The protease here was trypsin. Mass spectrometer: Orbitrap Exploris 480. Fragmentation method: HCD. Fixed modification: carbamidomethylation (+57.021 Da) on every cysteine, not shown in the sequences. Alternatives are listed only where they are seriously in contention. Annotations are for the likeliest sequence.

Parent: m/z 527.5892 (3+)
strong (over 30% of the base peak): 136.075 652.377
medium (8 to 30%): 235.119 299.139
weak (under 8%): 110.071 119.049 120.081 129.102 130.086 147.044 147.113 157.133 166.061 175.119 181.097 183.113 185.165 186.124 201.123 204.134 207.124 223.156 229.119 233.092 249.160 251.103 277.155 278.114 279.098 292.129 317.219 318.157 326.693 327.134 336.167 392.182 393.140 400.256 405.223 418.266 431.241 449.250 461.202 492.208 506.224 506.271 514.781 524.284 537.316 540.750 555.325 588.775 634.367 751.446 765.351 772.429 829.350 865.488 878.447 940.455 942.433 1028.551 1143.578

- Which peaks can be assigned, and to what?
  175.119 → y(1) +R
829.350 → y(7)
942.433 → y(8) +I
588.775 → y(10)++ +PH
292.129 → b(2) +YQ
405.223 → y(3)-CH4SO
765.351 → y(7)-CH4SO
110.071 → imm(H)
120.081 → imm(F)
136.075 → imm(Y)

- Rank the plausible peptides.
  {"YQIPHISTGDM[+15.9949]FR": "very strong"}

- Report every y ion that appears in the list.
  y1, y7, y8 and y10.

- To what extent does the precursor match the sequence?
  theoretical_mz=527.5890; error=+0.3 ppm.

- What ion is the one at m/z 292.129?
  That's b(2) at m/z 292.129, in other words the first 2 residues (YQ), charge 1+.